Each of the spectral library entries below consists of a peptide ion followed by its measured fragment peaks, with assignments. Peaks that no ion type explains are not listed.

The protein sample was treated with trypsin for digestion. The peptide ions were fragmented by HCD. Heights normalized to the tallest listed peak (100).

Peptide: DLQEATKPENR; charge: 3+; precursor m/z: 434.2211
129.113=2 [Imm-R]
145.097=2 [int(AT-CO)]
173.092=2 [int(AT)]
175.118=8 [y1]
201.123=100 [a2]
212.139=2 [int(TK-H2O)]
229.117=11 [b2]
230.113=2 [int(QE-CO)]
230.149=8 [int(TK)]
240.097=5 [int(QE-H2O)]
249.125=2 [y4-H2O^2]
258.107=4 [int(QE)]
258.134=5 [y4^2]
289.160=16 [y2]
322.177=8 [y5^2]
372.705=6 [y6^2]
399.215=2 [y7-H2O^2]
408.223=13 [y7^2]
418.204=2 [y3]
463.739=15 [y8-H2O^2]
472.741=15 [y8^2]
498.233=4 [y4-NH3]
515.256=78 [y4]
527.766=30 [y9-H2O^2]
528.260=43 [y9-NH3^2]
536.772=15 [y9^2]
643.350=9 [y5]
744.395=9 [y6]
815.443=10 [y7]
Match probability: 99%